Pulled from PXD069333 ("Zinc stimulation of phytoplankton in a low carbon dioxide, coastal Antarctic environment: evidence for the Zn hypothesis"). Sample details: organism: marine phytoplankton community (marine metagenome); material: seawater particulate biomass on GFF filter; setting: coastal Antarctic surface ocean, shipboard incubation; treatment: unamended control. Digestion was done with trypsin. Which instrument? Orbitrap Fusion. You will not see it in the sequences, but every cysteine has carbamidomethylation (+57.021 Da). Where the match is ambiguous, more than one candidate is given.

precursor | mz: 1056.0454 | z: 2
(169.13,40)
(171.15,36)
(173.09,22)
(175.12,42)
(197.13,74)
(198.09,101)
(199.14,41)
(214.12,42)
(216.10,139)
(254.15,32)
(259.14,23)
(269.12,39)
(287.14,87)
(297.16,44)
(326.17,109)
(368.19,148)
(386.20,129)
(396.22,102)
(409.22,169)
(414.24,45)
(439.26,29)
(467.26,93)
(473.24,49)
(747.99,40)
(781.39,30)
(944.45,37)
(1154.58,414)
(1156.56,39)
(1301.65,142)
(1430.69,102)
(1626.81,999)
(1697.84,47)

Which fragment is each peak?
y1 +R (175.12), y3 +AY (409.22), y7 (781.39), y8 +Y (944.45), y10 +PL (1154.58), y11 +F (1301.65), y12 +E (1430.69), y14 +PV (1626.81), y15 +A (1697.84), b2 +VV (199.14), b4 +NT (414.24), b4-H2O (396.22), b5-H2O (467.26), a2 (171.15), PV-CO internal (169.13), TA internal (173.09), PV internal (197.13), NT-H2O internal (198.09), VN internal (214.12), NT internal (216.10), NTA-H2O internal (269.12), NTA internal (287.14), PVE internal (326.17), VNTA internal (386.20), PVEF internal (473.24)

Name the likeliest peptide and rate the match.
VVNTAPVEFPLYASVDAYR - very high, 99%

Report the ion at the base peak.
mz=1626.81; ion=y14; description=the last 14 residues (PVEFPLYASVDAYR), charge 1+

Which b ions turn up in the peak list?
b2 and b4.

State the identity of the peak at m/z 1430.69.
m/z 1430.69 corresponds to y12, i.e. the last 12 residues (EFPLYASVDAYR), charge 1+.

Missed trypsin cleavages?
None were missed.